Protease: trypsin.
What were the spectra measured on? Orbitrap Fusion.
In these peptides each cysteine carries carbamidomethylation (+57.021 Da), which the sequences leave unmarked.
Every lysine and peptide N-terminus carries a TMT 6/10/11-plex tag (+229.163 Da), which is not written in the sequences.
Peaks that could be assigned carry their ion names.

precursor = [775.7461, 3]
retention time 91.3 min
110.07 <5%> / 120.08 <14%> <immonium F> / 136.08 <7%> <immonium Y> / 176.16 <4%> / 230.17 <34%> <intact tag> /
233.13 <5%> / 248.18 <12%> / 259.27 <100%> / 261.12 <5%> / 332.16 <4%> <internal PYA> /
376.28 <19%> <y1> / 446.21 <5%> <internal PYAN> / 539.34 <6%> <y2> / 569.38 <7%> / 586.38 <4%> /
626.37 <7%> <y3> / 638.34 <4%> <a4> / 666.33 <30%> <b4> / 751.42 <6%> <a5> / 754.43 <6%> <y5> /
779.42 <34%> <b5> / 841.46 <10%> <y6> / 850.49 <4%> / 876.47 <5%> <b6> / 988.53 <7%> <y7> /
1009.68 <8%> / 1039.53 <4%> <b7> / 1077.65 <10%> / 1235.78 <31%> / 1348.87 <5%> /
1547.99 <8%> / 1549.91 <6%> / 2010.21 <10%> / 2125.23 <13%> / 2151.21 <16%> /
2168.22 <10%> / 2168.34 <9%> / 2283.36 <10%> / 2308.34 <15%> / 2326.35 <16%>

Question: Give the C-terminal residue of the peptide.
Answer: Lysine, K.

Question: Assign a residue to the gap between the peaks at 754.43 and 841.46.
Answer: The residue mass of serine (S) is 87.03, which matches the gap of 87.03.

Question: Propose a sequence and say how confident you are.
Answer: GSYEIPYANLFSGASYK
Estimated confidence: 0.99
Not ruled out: none found

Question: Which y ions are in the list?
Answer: y1, y2, y3, y5, y6 and y7.